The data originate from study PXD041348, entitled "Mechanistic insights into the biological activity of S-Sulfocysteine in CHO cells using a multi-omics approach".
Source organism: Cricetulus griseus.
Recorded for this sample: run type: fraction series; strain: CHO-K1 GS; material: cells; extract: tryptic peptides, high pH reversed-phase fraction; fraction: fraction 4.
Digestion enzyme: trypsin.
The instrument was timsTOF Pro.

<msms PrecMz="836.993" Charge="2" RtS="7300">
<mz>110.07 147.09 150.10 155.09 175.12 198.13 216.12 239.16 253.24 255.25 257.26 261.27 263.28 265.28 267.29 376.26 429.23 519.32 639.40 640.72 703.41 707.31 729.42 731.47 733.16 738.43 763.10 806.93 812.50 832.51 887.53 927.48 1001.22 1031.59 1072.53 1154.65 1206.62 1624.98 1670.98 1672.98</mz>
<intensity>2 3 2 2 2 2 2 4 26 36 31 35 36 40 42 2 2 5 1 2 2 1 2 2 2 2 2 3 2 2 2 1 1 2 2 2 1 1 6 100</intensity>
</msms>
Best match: [TMTpro]-VDLVTMATSK[TMTpro]
Certainty: 0.70
Competing matches: something else (0.30)
Interpreted peaks: 639.40 (y3); 731.47 (b4); 832.51 (b5); 1672.98 (precursor)